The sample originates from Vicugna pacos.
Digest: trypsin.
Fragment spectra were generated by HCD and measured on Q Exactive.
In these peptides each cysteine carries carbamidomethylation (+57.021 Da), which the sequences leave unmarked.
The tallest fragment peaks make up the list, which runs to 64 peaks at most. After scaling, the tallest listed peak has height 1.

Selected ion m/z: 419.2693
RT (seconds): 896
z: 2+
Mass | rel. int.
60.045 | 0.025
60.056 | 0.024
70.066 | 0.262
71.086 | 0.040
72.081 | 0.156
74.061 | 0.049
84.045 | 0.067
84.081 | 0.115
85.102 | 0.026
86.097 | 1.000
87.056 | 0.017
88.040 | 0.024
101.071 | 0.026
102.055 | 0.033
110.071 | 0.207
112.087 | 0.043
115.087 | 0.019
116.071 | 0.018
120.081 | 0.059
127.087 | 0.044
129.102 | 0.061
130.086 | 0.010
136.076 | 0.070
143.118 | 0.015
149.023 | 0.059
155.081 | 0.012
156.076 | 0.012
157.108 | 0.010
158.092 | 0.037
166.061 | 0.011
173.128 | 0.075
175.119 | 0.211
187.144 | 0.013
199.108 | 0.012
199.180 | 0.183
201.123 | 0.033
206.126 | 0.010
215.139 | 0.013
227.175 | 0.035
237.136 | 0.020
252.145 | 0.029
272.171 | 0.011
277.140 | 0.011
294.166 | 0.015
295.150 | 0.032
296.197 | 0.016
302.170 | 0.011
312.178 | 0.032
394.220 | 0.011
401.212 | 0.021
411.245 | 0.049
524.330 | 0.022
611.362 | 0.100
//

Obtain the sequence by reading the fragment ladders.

The neutral mass calculated from the precursor m/z 419.2693 and charge 2+ is 836.524 Da.

y series, read from the C-terminus, starting from water plus a proton (19.018):
y1 175.119: +156.101 = R
y2 312.178: +137.059 = H
y3 411.245: +99.067 = V
y4 524.330: +113.085 = L/I
y5 611.362: +87.032 = S
Last y ion to MH+: 226.17 = a mass that would fit L/I + L/I

Combined: [226.17]SLVHR. These steps give only the mass of each gap. Any L could be I.

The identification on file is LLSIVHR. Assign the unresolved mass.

226.17: LL, 226.168 by calculation
Total: 836.523 Da calculated, 836.524 Da from the precursor.

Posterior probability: 0.99
Interpreted peaks:
S immonium: 60.045
V immonium: 72.081
L/I immonium: 86.097
H immonium: 110.071
R-NH3 immonium: 112.087
y1-H2O: 157.108
y1-NH3: 158.092
int. LS-CO: 173.128
y1: 175.119
a2: 199.180
int. LS: 201.123
b2: 227.175
int. VH: 237.136
y2-H2O: 294.166
y2-NH3: 295.150
b3-H2O: 296.197
y2: 312.178
y3-NH3: 394.220
y3: 411.245
y4: 524.330
y5: 611.362